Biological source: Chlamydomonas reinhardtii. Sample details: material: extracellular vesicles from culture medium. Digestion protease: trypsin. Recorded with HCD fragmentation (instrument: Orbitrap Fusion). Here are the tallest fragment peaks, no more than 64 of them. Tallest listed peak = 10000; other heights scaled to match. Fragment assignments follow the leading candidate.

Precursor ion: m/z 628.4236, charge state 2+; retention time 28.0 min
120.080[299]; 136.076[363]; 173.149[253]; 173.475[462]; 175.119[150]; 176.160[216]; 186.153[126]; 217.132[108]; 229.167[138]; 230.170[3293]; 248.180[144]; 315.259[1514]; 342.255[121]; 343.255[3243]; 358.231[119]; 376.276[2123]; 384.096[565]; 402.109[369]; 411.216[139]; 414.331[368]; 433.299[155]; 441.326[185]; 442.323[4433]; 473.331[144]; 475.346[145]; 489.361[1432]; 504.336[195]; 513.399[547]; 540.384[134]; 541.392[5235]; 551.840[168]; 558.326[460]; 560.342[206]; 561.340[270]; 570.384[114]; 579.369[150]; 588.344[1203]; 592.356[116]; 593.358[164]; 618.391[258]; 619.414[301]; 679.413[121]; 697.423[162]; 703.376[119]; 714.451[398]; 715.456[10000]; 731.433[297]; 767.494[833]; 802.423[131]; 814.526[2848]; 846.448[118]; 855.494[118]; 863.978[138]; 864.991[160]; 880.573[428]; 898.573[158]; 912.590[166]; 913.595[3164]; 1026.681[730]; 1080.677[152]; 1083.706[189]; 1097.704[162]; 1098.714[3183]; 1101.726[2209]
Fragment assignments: {"y1 +K[TMT6plex]": 376.276, "y2 +L": 489.361, "y4 +PE": 715.456, "y4^2": 358.231, "y5 +V": 814.526, "y6 +V": 913.595, "b1 +[TMT6plex]-I": 343.255, "b2 +V": 442.323, "b3 +V": 541.392, "b5 +PE": 767.494, "b6 +L": 880.573, "a1": 315.259, "a2": 414.331, "a3": 513.399, "precursor-18^2": 619.414, "intact tag": 230.170}
Likeliest peptide: [TMT6plex]-IVVPELK[TMT6plex]
Match probability: 0.95
Modified residues: a TMT 6/10/11-plex tag on the N-terminus and a TMT 6/10/11-plex tag on K7
Chemical formula: C54[13C]8H108N10[15N]2O14
Calculated mass: 1254.8317 Da
Error: +0.8 ppm
Explained intensity: 71%
Backbone bonds with an ion: 5 of 6
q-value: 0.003
From protein: PUM-HD domain-containing protein (CHLRE_12g528950v5, A0A2K3D4N6)
Location: 374-380
Neutral mass: 1254.833 Da